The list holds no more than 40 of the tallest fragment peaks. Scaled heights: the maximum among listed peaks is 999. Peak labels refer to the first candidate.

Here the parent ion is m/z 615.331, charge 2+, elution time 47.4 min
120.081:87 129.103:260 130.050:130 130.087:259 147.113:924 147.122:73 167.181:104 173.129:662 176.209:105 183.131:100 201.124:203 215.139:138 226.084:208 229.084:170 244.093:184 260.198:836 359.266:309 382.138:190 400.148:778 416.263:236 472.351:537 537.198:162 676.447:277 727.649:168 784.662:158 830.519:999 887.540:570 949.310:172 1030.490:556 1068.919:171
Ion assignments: 120.08 Imm-F; 129.10 y1-H2O; 130.09 y1-NH3; 147.11 y1; 226.08 int(EN-H2O); 229.08 b2; 244.09 int(EN); 260.20 y2; 359.27 y3; 382.14 b4-H2O; 400.15 b4; 472.35 y4; 537.20 b6-NH3; 676.45 y6; 830.52 y8; 887.54 y9
Proposed peptide: [Acetyl]-GENGPGGFIVLK
ID confidence: 0.99
Close rivals: nothing close
Modifications: acetylation on the N-terminus
Elemental formula: C56H88N14O17
Share of listed intensity explained: 69%
Bonds covered: 8 of 11
Organism: Homo sapiens
Observed mass: 1228.647 Da
Residues the ladder does not order: G1-E2, P5-G6, G7-F8

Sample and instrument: Derived from Homo sapiens. The digestion used trypsin. Fragmented by HCD.